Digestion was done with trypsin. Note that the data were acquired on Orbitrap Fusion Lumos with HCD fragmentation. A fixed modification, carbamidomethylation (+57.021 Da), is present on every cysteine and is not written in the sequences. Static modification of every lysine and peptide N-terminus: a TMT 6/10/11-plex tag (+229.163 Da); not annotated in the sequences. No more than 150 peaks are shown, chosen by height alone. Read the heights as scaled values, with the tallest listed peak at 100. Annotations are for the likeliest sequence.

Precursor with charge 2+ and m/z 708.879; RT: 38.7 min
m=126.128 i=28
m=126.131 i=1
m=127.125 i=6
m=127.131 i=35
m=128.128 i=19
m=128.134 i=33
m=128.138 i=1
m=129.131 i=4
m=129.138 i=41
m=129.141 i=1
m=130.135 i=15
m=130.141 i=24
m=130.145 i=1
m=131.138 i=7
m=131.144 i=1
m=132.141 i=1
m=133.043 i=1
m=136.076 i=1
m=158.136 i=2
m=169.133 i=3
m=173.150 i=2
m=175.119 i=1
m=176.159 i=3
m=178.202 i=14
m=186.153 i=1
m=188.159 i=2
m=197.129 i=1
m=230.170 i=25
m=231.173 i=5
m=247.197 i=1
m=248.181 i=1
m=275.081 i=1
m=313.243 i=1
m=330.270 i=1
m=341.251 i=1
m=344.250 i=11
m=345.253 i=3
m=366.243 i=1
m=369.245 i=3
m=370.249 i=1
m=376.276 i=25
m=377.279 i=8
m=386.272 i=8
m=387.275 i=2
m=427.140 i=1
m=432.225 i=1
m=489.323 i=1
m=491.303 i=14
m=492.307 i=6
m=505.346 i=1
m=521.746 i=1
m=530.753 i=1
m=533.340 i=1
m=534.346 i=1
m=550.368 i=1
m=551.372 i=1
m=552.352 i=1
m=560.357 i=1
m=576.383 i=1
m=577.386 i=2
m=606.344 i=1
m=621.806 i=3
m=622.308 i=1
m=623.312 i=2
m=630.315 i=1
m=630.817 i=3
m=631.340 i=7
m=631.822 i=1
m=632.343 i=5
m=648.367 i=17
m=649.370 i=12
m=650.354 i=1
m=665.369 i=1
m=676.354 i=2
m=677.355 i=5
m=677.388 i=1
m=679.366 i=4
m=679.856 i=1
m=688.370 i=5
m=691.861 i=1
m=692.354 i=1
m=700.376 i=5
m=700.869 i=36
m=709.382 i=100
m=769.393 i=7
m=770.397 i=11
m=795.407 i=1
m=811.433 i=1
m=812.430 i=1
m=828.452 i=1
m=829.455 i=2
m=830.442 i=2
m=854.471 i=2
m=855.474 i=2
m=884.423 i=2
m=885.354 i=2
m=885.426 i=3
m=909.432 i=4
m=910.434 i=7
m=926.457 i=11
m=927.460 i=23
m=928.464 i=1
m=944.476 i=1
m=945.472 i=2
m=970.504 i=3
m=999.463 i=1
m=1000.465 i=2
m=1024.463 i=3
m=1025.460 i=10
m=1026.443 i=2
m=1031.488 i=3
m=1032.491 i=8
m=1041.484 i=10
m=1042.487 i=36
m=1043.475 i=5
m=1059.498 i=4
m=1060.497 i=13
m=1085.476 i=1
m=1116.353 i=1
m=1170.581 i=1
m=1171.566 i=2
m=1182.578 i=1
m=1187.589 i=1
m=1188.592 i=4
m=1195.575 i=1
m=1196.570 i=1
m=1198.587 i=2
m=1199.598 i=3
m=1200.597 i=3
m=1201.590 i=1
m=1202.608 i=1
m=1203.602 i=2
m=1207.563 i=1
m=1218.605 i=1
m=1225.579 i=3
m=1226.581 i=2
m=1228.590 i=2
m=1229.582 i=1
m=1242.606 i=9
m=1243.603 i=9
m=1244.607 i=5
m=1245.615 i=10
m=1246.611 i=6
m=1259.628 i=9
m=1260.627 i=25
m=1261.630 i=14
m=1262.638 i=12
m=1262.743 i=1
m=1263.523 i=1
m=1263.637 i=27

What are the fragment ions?
376.276 y_1 +K; 491.303 y_2 +D; 769.393 y_4 +YD; 884.423 y_5 +D; 1031.488 y_6 +F; 386.272 b_1 +R; 533.340 b_2 +F; 648.367 b_3 +D; 811.433 b_4 +Y; 926.457 b_5 +D; 1041.484 b_6 +D; 631.340 b_3-NH3; 909.432 b_5-NH3; 1024.463 b_6-NH3; 505.346 a_2; 136.076 immonium Y; 230.170 intact tag; 126.128 reporter; 126.131 reporter; 127.125 reporter; 127.131 reporter; 128.128 reporter; 128.134 reporter; 128.138 reporter; 129.131 reporter; 129.138 reporter; 129.141 reporter; 130.135 reporter; 130.141 reporter; 130.145 reporter; 131.138 reporter; 131.144 reporter; 132.141 reporter isotope; 231.173 intact tag isotope; 377.279 y_1 isotope; 387.275 b_1 isotope; 492.307 y_2 isotope; 632.343 b_3-NH3 isotope; 649.370 b_3 isotope; 885.426 y_5 isotope

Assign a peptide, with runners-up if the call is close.
RFDYDDK (confidence 99%)

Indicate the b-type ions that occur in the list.
b1, b2, b3, b4, b5 and b6.